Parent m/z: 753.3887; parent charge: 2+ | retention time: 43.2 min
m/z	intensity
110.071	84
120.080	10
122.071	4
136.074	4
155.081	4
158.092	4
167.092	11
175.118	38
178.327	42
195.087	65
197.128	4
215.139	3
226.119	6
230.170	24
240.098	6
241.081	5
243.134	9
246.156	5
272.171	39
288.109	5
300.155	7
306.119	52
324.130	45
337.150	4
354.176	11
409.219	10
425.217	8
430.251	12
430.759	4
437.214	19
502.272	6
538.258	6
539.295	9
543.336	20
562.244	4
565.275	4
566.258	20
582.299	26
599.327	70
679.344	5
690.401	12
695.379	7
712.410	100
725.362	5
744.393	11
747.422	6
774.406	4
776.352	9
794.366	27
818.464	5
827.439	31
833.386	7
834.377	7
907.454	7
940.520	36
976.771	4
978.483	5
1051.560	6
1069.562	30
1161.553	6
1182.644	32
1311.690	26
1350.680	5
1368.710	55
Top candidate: HGELELDIPGAQAR (confident)
Calculated monoisotopic mass: 1504.7634 Da
Share of listed intensity explained: 76%
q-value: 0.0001
From protein: Chondroitin sulfate proteoglycan 4 (CSPG4, Q6UVK1)
Taxon: Homo sapiens
Precursor neutral mass: 1504.763 Da
Order not fixed by the main ion series: G10-Q12
Matched peaks: [(110.071, "imm(H)"), (155.081, "int(PG)"), (158.092, "y1-NH3"), (167.092, "a2"), (175.118, "y1"), (195.087, "b2"), (215.139, "int(EL-CO)"), (226.119, "int(PGA)"), (243.134, "int(EL)"), (246.156, "y2"), (300.155, "int(GEL)"), (306.119, "b3-H2O"), (324.130, "b3"), (354.176, "int(PGAQ)"), (409.219, "a4"), (425.217, "int(PGAQA)"), (437.214, "b4"), (502.272, "y5"), (538.258, "a5"), (566.258, "b5"), (582.299, "y6-NH3"), (599.327, "y6"), (679.344, "b6"), (695.379, "y7-NH3"), (712.410, "y7"), (776.352, "b7-H2O"), (794.366, "b7"), (827.439, "y8"), (907.454, "b8"), (940.520, "y9"), (1051.560, "y10-H2O"), (1069.562, "y10"), (1182.644, "y11"), (1311.690, "y12"), (1368.710, "y13")]

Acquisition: Sample organism: Homo sapiens. Proteins extracted in 8 M urea, reduced, alkylated, trypsin digested 14 h, TMT sixplex labelled, pooled, desalted, HPLC fractionated; nano-LC-MS/MS on Orbitrap Fusion Lumos in data-dependent acquisition. Sample details: material: cultured cells. Proteins were proteolysed with trypsin. Run on Orbitrap Fusion Lumos, fragmented with HCD.